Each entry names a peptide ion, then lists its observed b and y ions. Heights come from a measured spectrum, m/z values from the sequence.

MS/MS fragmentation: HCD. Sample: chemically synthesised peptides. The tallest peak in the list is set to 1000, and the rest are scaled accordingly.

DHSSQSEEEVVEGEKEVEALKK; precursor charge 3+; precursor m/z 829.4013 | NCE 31
147.113 (Intensität 146) "y1"
253.093 (Intensität 1000) "b2"
275.208 (Intensität 203) "y2"
340.125 (Intensität 186) "b3"
388.292 (Intensität 49) "y3"
427.157 (Intensität 32) "b4"
450.670 (Intensität 40) "b8(2+)"
459.329 (Intensität 87) "y4"
472.792 (Intensität 33) "y8(2+)"
515.191 (Intensität 80) "b9(2+)"
555.216 (Intensität 88) "b5"
564.726 (Intensität 51) "b10(2+)"
565.824 (Intensität 107) "y10(2+)"
588.372 (Intensität 56) "y5"
630.346 (Intensität 46) "y11(2+)"
642.248 (Intensität 63) "b6"
679.880 (Intensität 76) "y12(2+)"
687.440 (Intensität 69) "y6"
729.414 (Intensität 58) "y13(2+)"
771.290 (Intensität 90) "b7"
816.483 (Intensität 93) "y7"
858.457 (Intensität 37) "y15(2+)"
900.333 (Intensität 133) "b8"
922.978 (Intensität 16) "y16(2+)"
944.578 (Intensität 72) "y8"
949.916 (Intensität 29) "b17(2+)"
966.494 (Intensität 113) "y17(2+)"
1014.437 (Intensität 40) "b18(2+)"
1029.376 (Intensität 287) "b9"
1049.956 (Intensität 59) "b19(2+)"
1073.620 (Intensität 20) "y9"
1074.039 (Intensität 145) "y19(2+)"
1106.498 (Intensität 27) "b20(2+)"
1117.555 (Intensität 381) "y20(2+)"
1128.444 (Intensität 213) "b10"
1130.642 (Intensität 192) "y10"
1227.512 (Intensität 81) "b11"
1259.684 (Intensität 163) "y11"
1356.555 (Intensität 53) "b12"
1358.753 (Intensität 157) "y12"
1457.821 (Intensität 36) "y13"
1542.619 (Intensität 39) "b14"
1586.864 (Intensität 21) "y14"
1715.906 (Intensität 16) "y15"

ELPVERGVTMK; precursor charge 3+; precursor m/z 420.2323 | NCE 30
147.113 (Intensität 206) "y1"
243.134 (Intensität 36) "b2"
278.153 (Intensität 68) "y2"
340.187 (Intensität 39) "b3"
346.200 (Intensität 26) "y6(2+)"
379.201 (Intensität 47) "y3"
410.721 (Intensität 170) "y7(2+)"
460.255 (Intensität 373) "y8(2+)"
491.272 (Intensität 4) "b9(2+)"
508.781 (Intensität 1000) "y9(2+)"
535.291 (Intensität 15) "y5"
691.392 (Intensität 19) "y6"
820.435 (Intensität 59) "y7"
919.503 (Intensität 47) "y8"

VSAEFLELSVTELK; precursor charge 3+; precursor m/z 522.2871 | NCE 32
147.113 (Intensität 254) "y1"
187.108 (Intensität 190) "b2"
258.145 (Intensität 46) "b3"
260.197 (Intensität 349) "y2"
387.187 (Intensität 167) "b4"
389.239 (Intensität 44) "y3"
395.239 (Intensität 41) "y7(2+)"
490.287 (Intensität 532) "y4"
534.256 (Intensität 311) "b5"
589.356 (Intensität 201) "y5"
647.340 (Intensität 249) "b6"
676.388 (Intensität 1000) "y6"
776.383 (Intensität 192) "b7"
789.472 (Intensität 421) "y7"
918.514 (Intensität 223) "y8"
1031.598 (Intensität 80) "y9"
1178.667 (Intensität 34) "y10"

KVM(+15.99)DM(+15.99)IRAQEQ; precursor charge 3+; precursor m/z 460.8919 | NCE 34
147.076 (Intensität 1000) "y1"
188.107 (Intensität 7) "b3(2+)"
228.171 (Intensität 165) "b2"
245.620 (Intensität 26) "b4(2+)"
276.119 (Intensität 30) "y2"
319.138 (Intensität 60) "b5(2+)"
375.206 (Intensität 86) "b3"
446.221 (Intensität 18) "y7(2+)"
453.730 (Intensität 281) "b7(2+)"
489.249 (Intensität 213) "b8(2+)"
490.233 (Intensität 438) "b4"
553.278 (Intensität 782) "b9(2+)"
617.800 (Intensität 483) "b10(2+)"
631.316 (Intensität 30) "y5"
637.268 (Intensität 68) "b5"
744.400 (Intensität 11) "y6"

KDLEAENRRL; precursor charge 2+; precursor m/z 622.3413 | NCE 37
244.129 (Intensität 98) "b2"
288.203 (Intensität 57) "y2"
357.213 (Intensität 52) "b3"
379.717 (Intensität 220) "y6(2+)"
444.238 (Intensität 569) "y7(2+)"
486.256 (Intensität 42) "b4"
500.780 (Intensität 1000) "y8(2+)"
556.794 (Intensität 103) "b9(2+)"
557.293 (Intensität 284) "b5"
558.294 (Intensität 81) "y9(2+)"
558.347 (Intensität 22) "y4"
686.336 (Intensität 19) "b6"
758.427 (Intensität 57) "y6"
887.469 (Intensität 37) "y7"
956.480 (Intensität 36) "b8"
1000.553 (Intensität 23) "y8"
1115.580 (Intensität 24) "y9"

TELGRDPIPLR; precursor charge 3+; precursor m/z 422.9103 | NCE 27
175.119 (Intensität 94) "y1"
193.132 (Intensität 50) "y3(2+)"
231.098 (Intensität 213) "b2"
279.156 (Intensität 1) "b5(2+)"
288.203 (Intensität 16) "y2"
336.669 (Intensität 49) "b6(2+)"
344.182 (Intensität 7) "b3"
385.196 (Intensität 46) "b7(2+)"
385.256 (Intensität 521) "y3"
433.764 (Intensität 5) "y7(2+)"
441.738 (Intensität 3) "b8(2+)"
462.275 (Intensität 207) "y8(2+)"
490.264 (Intensität 4) "b9(2+)"
498.340 (Intensität 8) "y4"
518.817 (Intensität 1000) "y9(2+)"
557.304 (Intensität 8) "b5"
583.338 (Intensität 182) "y10(2+)"
595.393 (Intensität 135) "y5"
672.331 (Intensität 47) "b6"
710.420 (Intensität 6) "y6"
769.384 (Intensität 53) "b7"
882.468 (Intensität 9) "b8"
979.521 (Intensität 2) "b9"

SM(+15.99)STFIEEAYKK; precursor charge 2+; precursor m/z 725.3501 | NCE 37
147.113 (Intensität 241) "y1"
235.075 (Intensität 1000) "b2"
275.208 (Intensität 495) "y2"
322.107 (Intensität 181) "b3"
423.154 (Intensität 41) "b4"
438.271 (Intensität 419) "y3"
440.742 (Intensität 16) "y7(2+)"
509.308 (Intensität 414) "y4"
514.277 (Intensität 37) "y8(2+)"
564.800 (Intensität 11) "y9(2+)"
570.223 (Intensität 23) "b5"
638.351 (Intensität 286) "y5"
683.307 (Intensität 10) "b6"
767.393 (Intensität 456) "y6"
812.349 (Intensität 11) "b7"
880.477 (Intensität 422) "y7"
1027.546 (Intensität 314) "y8"
1128.594 (Intensität 146) "y9"
1215.626 (Intensität 332) "y10"

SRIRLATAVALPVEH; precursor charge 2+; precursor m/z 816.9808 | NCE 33
156.077 (Intensität 1000) "y1"
285.119 (Intensität 181) "y2"
481.241 (Intensität 324) "y4"
484.804 (Intensität 59) "b9(2+)"
520.322 (Intensität 169) "b10(2+)"
576.864 (Intensität 134) "b11(2+)"
625.391 (Intensität 115) "b12(2+)"
674.925 (Intensität 146) "b13(2+)"
739.446 (Intensität 482) "b14(2+)"
1152.721 (Intensität 174) "b11"
1477.885 (Intensität 102) "b14"

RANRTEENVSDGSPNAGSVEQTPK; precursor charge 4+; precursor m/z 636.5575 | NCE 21
147.113 (Intensität 4) "y1"
244.166 (Intensität 50) "y2"
345.213 (Intensität 29) "y3"
351.195 (Intensität 50) "y6(2+)"
364.694 (Intensität 3) "b6(2+)"
394.711 (Intensität 25) "y7(2+)"
423.222 (Intensität 34) "y8(2+)"
424.869 (Intensität 3) "b11(3+)"
429.215 (Intensität 3) "b7(2+)"
443.876 (Intensität 5) "b12(3+)"
458.740 (Intensität 46) "y9(2+)"
472.887 (Intensität 20) "b13(3+)"
473.272 (Intensität 36) "y4"
486.236 (Intensität 5) "b8(2+)"
505.238 (Intensität 32) "b14(3+)"
535.771 (Intensität 29) "b9(2+)"
543.252 (Intensität 98) "b15(3+)"
564.288 (Intensität 388) "y11(2+)"
566.931 (Intensität 293) "b16(3+)"
579.286 (Intensität 24) "b10(2+)"
585.938 (Intensität 101) "b17(3+)"
602.314 (Intensität 225) "y5"
607.804 (Intensität 6) "y12(2+)"
614.949 (Intensität 59) "b18(3+)"
636.315 (Intensität 358) "y13(2+)"
636.800 (Intensität 361) "b11(2+)"
647.972 (Intensität 4) "b19(3+)"
665.311 (Intensität 69) "b12(2+)"
690.986 (Intensität 7) "b20(3+)"
693.828 (Intensität 6) "y14(2+)"
701.383 (Intensität 138) "y6"
708.827 (Intensität 1000) "b13(2+)"
757.353 (Intensität 4) "b14(2+)"
767.355 (Intensität 35) "b22(3+)"
788.415 (Intensität 110) "y7"
814.375 (Intensität 206) "b15(2+)"
845.436 (Intensität 269) "y8"
849.893 (Intensität 76) "b16(2+)"
878.404 (Intensität 49) "b17(2+)"
916.473 (Intensität 65) "y9"
921.920 (Intensität 38) "b18(2+)"
971.454 (Intensität 7) "b19(2+)"
971.465 (Intensität 7) "b8"
1030.516 (Intensität 26) "y10"
1100.005 (Intensität 4) "b21(2+)"
1127.569 (Intensität 10) "y11"

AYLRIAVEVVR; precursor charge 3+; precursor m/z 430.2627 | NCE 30
175.119 (Intensität 204) "y1"
235.108 (Intensität 63) "b2"
274.187 (Intensität 55) "y2"
373.256 (Intensität 171) "y3"
471.298 (Intensität 80) "y8(2+)"
502.298 (Intensität 315) "y4"
504.293 (Intensität 66) "b4"
527.840 (Intensität 1000) "y9(2+)"
601.367 (Intensität 115) "y5"
609.372 (Intensität 363) "y10(2+)"
617.377 (Intensität 113) "b5"
672.404 (Intensität 71) "y6"
688.414 (Intensität 190) "b6"
785.488 (Intensität 62) "y7"
787.482 (Intensität 56) "b7"

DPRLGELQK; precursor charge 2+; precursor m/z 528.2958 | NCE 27
147.113 (Intensität 15) "y1"
275.171 (Intensität 3) "y2"
388.255 (Intensität 7) "y3"
391.214 (Intensität 2) "b7(2+)"
422.256 (Intensität 1) "y7(2+)"
455.243 (Intensität 2) "b8(2+)"
470.782 (Intensität 1000) "y8(2+)"
574.320 (Intensität 1) "y5"
668.336 (Intensität 4) "b6"
687.404 (Intensität 2) "y6"
781.420 (Intensität 4) "b7"
909.479 (Intensität 5) "b8"

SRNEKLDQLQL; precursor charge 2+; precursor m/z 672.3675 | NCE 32
132.102 (Intensität 194) "y1"
244.140 (Intensität 132) "b2"
260.160 (Intensität 435) "y2"
358.183 (Intensität 114) "b3"
364.706 (Intensität 120) "b6(2+)"
422.220 (Intensität 332) "b7(2+)"
486.249 (Intensität 351) "b8(2+)"
542.791 (Intensität 359) "b9(2+)"
606.820 (Intensität 638) "b10(2+)"
615.321 (Intensität 549) "b5"
616.330 (Intensität 322) "y5"
728.405 (Intensität 390) "b6"
729.414 (Intensität 155) "y6"
843.432 (Intensität 1000) "b7"
971.490 (Intensität 732) "b8"
1084.575 (Intensität 944) "b9"

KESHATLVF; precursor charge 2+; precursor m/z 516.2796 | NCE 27
166.086 (Intensität 708) "y1"
265.155 (Intensität 325) "y2"
327.664 (Intensität 194) "b6(2+)"
378.239 (Intensität 11) "y3"
384.206 (Intensität 873) "b7(2+)"
433.740 (Intensität 1000) "b8(2+)"
482.236 (Intensität 54) "b4"
553.273 (Intensität 81) "b5"
654.321 (Intensität 204) "b6"
767.405 (Intensität 911) "b7"
774.414 (Intensität 20) "y7"
866.473 (Intensität 494) "b8"